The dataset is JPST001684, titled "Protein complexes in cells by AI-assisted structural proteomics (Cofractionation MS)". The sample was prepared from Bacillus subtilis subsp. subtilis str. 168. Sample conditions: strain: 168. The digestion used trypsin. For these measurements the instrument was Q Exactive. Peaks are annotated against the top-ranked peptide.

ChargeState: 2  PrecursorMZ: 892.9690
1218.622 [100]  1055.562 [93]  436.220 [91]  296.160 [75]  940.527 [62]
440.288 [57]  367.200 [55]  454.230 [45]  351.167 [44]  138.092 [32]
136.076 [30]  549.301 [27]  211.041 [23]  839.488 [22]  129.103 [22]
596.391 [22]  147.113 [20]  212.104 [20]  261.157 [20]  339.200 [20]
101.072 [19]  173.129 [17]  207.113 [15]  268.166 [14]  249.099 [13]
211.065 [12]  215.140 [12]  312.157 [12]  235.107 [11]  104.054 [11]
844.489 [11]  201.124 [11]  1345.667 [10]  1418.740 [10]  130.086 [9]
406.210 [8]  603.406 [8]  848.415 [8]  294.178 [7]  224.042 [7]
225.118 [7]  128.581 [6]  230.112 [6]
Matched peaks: 147.113 is y(1), 440.288 is y(4), 596.391 is y(5), 839.488 is y(7), 940.527 is y(8), 1055.562 is y(9), 1218.622 is y(10), 1418.740 is y(12), 296.160 is b(3), 367.200 is b(4), 454.230 is b(5), 1345.667 is b(12), 129.103 is y(1)-H2O, 130.086 is y(1)-NH3, 207.113 is b(2)-H2O, 436.220 is b(5)-H2O, 549.301 is b(6)-H2O, 268.166 is a(3), 339.200 is a(4), 173.129 is internal SL-CO, 201.124 is internal SL, 212.104 is internal AAS-H2O, 230.112 is internal AAS, 101.072 is immonium Q, 136.076 is immonium Y
Candidate: (pyro)-QLAASLYDTGWRPPVK - 99%
Precursor mass error: -1.3 ppm
Explained intensity: 78%
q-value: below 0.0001
Protein: Probable 3-hydroxyacyl-CoA dehydrogenase (fadN, O32178)
Precursor neutral mass: 1783.923 Da